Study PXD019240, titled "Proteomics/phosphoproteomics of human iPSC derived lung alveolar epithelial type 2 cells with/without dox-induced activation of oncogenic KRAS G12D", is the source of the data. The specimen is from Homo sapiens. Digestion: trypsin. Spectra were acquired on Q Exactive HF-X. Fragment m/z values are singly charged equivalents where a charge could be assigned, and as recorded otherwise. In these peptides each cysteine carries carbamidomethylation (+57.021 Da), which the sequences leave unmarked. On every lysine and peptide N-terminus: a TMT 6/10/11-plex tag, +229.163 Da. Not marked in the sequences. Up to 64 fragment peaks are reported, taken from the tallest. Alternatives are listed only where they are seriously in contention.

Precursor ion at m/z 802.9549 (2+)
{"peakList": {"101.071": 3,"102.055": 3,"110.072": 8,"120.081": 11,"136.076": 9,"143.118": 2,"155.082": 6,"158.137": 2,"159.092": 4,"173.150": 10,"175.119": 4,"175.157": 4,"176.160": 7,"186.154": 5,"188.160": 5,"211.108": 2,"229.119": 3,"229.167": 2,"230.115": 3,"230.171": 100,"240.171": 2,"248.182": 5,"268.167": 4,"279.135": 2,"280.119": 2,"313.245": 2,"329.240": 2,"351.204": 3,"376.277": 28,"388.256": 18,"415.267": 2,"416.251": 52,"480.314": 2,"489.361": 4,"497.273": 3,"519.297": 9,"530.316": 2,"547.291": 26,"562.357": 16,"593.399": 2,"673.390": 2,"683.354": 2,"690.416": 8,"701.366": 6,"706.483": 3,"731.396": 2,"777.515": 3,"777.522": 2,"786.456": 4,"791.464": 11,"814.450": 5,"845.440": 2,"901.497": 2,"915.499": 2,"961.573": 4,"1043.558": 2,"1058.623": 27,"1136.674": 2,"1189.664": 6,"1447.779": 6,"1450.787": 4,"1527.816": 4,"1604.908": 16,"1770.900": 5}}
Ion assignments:
376.277 y(1)+ +K
562.357 y(2)+ +W
690.416 y(3)+ +Q
791.464 y(4)+ +T
961.573 y(6)+ +GI
1058.623 y(7)+ +P
1189.664 y(8)+ +M
416.251 b(1)+ +W
547.291 b(2)+ +M
701.366 b(4)+ +PG
814.450 b(5)+ +I
915.499 b(6)+ +T
1043.558 b(7)+ +Q
673.390 y(3)-NH3+
683.354 b(4)-H2O+
388.256 a(1)+
519.297 a(2)+
786.456 a(5)+
1604.908 precursor+
155.082 int(PG)
230.115 int(TQ)
268.167 int(PGI)
497.273 int(PGITQ)
101.071 immonium Q
159.092 immonium W
230.171 cleaved tag
First choice: WMPGITQWK (confidence 0.99)
PTMs: only the fixed ones
Monoisotopic mass: 1603.8951 Da
Share of listed intensity explained: 72%
Bond coverage: 8 of 8
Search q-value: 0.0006
Source protein: RNA cytosine C(5)-methyltransferase NSUN2 (NSUN2, Q08J23)
Residues: 357-365
Organism: Homo sapiens
Precursor neutral mass: 1603.895 Da